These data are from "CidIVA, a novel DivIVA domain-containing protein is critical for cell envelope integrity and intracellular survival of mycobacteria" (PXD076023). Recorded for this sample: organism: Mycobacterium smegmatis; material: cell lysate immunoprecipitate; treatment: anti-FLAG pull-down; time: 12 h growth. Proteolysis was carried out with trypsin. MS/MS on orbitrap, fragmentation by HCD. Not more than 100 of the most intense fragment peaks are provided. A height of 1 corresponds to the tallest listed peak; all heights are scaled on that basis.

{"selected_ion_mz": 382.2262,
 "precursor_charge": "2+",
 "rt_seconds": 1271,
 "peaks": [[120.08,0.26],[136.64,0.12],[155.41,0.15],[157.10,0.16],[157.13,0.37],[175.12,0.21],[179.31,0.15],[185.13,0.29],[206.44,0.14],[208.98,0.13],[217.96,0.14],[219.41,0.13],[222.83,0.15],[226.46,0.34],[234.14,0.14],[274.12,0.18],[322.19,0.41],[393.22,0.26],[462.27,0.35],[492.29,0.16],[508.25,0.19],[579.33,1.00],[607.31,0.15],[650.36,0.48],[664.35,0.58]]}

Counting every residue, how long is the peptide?
7 amino acid residues.

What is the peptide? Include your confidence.
1. LASVAFR	99%

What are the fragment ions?
mz,ion
579.33,y5
650.36,y6
322.19,y2
157.13,a2
185.13,b2
120.08,immonium F
393.22,y3
175.12,y1
492.29,y4

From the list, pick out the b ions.
b2.

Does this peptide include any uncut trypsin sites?
No site was missed.

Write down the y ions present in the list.
y1, y2, y3, y4, y5 and y6.

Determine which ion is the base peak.
m/z 579.33 is y5: the last 5 residues (SVAFR), charge 1+.